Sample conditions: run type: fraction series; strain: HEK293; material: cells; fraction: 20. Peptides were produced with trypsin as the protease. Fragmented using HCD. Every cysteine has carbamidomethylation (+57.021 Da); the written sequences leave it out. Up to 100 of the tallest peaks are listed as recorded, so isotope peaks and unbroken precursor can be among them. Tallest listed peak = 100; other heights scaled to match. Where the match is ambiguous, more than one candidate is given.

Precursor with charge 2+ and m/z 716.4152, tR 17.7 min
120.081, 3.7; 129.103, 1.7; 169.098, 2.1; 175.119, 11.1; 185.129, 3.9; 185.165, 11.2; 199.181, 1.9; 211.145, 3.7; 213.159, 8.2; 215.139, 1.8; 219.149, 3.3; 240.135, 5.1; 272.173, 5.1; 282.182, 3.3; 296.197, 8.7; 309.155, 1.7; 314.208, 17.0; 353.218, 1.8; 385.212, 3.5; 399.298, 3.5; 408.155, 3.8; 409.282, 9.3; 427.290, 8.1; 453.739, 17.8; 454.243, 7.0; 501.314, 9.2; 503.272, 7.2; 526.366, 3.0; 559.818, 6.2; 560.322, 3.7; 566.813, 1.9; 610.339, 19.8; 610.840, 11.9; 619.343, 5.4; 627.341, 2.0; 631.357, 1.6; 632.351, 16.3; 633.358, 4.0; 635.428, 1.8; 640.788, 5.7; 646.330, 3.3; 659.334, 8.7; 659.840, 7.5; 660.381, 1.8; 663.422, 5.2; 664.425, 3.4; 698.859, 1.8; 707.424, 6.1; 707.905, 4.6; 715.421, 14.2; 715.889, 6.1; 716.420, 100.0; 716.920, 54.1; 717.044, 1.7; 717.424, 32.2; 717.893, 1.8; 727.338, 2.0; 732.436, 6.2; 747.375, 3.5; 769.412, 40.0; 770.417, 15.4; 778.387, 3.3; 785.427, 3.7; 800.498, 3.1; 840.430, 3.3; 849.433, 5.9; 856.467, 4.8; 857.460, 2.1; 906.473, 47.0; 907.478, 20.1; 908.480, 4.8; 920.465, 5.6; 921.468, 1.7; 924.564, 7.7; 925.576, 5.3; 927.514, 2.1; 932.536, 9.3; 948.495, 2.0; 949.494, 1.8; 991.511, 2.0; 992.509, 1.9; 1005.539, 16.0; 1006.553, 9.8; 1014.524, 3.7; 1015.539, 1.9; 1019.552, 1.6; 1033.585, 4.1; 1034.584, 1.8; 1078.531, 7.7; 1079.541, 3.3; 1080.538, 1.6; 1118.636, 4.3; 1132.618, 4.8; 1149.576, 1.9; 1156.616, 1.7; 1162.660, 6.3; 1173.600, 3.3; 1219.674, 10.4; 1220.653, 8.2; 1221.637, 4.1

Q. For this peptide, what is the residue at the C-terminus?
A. Arginine [R].

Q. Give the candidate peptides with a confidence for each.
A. LVTLVHHMGGVIR
Est. probability: 99%
Alternative assignments: none

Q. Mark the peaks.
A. y1 175.12, a2 185.17, b2 213.16, internal TL 215.14, b3-H2O 296.20, b3 314.21, y7++ 385.21, a4 399.30, b4-H2O 409.28, b4 427.29, y8++ 453.74, y8++ M+1 454.24, y5 501.31, y9++ 503.27, b5 526.37, y10++ 559.82, y10++ M+1 560.32, y11++ 610.34, y11++ M+1 610.84, y6 632.35, y6 M+1 633.36, b6 663.42, b6 M+1 664.43, precursor-NH3++ 707.91, precursor++ 716.42, precursor++ M+1 716.92, precursor++ M+2 717.42, y7 769.41, y7 M+1 770.42, y8 906.47, y8 M+1 907.48, y8 M+2 908.48, y9 1005.54, y10 1118.64, y11 1219.67

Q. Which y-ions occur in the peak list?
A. y1, y5, y6, y7, y8, y9, y10 and y11.